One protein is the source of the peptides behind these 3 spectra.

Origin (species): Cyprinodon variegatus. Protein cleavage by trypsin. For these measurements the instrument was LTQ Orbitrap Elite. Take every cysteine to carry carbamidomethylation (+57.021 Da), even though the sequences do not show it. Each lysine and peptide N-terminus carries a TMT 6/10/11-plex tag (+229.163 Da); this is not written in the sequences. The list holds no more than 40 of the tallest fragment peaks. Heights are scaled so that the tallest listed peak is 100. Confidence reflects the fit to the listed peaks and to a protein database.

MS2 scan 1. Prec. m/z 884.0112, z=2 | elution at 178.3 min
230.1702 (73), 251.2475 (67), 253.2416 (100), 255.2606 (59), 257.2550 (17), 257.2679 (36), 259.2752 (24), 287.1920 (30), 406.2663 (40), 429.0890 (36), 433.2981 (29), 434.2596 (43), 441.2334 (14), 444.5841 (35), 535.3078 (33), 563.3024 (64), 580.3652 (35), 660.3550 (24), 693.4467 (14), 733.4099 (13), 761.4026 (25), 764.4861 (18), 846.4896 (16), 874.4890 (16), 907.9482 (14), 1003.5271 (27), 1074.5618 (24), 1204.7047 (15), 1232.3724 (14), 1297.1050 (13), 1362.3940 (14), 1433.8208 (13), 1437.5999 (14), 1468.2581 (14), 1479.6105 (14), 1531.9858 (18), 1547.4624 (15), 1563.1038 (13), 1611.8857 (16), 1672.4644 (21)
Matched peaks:
433.2981 y2 +GK
580.3652 y3 +F
693.4467 y4 +L
764.4861 y5 +A
1204.7047 y9
287.1920 b1 +G
434.2596 b2 +F
563.3024 b3 +E
660.3550 b4 +P
761.4026 b5 +T
874.4890 b6 +I
1003.5271 b7 +E
1074.5618 b8 +A
406.2663 a2
535.3078 a3
733.4099 a5
846.4896 a6
441.2334 internal EPTI
230.1702 intact tag
Best hit: GFEPTIEALFGK - 99%

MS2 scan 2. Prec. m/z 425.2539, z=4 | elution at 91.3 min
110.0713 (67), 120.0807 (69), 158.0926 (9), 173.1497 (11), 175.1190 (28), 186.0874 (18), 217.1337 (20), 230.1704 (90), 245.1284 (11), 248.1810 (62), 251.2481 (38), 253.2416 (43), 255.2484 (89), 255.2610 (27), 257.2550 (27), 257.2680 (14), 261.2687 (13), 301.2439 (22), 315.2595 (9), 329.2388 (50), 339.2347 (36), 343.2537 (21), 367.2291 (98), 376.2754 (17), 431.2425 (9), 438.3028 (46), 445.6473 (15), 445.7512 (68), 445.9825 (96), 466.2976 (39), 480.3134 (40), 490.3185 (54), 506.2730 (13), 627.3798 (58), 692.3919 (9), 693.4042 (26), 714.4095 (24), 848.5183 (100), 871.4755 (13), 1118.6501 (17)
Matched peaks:
376.2754 y1 +K
490.3185 y2 +N
714.4095 y4 +SH
431.2425 y5^2 +F
367.2291 b1 +H
480.3134 b2 +I
627.3798 b3 +F
339.2347 a1
110.0713 immonium H
120.0807 immonium F
230.1704 intact tag
Best hit: HIFLPFSHNK - 99%

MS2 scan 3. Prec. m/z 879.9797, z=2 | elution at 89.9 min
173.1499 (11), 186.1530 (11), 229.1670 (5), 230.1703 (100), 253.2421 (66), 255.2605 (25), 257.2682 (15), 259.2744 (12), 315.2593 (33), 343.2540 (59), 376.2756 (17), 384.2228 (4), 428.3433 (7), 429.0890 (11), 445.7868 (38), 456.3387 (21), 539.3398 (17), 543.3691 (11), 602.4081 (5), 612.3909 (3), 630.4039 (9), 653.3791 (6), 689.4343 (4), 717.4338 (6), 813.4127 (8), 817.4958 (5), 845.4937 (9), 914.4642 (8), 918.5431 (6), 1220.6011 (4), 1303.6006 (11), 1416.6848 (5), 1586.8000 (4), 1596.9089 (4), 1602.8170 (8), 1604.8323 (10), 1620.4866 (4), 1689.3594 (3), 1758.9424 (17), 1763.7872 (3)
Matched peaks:
376.2756 y1 +K
539.3398 y2 +Y
653.3791 y3 +N
813.4127 y4 +C
914.4642 y5 +T
1303.6006 y9
1416.6848 y10 +I
343.2540 b1 +L
456.3387 b2 +I
543.3691 b3 +S
630.4039 b4 +S
717.4338 b5 +S
845.4937 b6 +Q
1220.6011 b9 +TCN
612.3909 b4-18
315.2593 a1
428.3433 a2
602.4081 a4
689.4343 a5
817.4958 a6
1758.9424 precursor
230.1703 intact tag
Best hit: LISSSQTCNYK - 99%

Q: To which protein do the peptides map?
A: Vitellogenin domain-containing protein (A0A3Q2C9I7).

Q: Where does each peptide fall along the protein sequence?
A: LISSSQTCNYK (225-235), HIFLPFSHNK (252-261), GFEPTIEALFGK (667-678).

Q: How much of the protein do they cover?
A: A total of 33 of 808 residues (4%).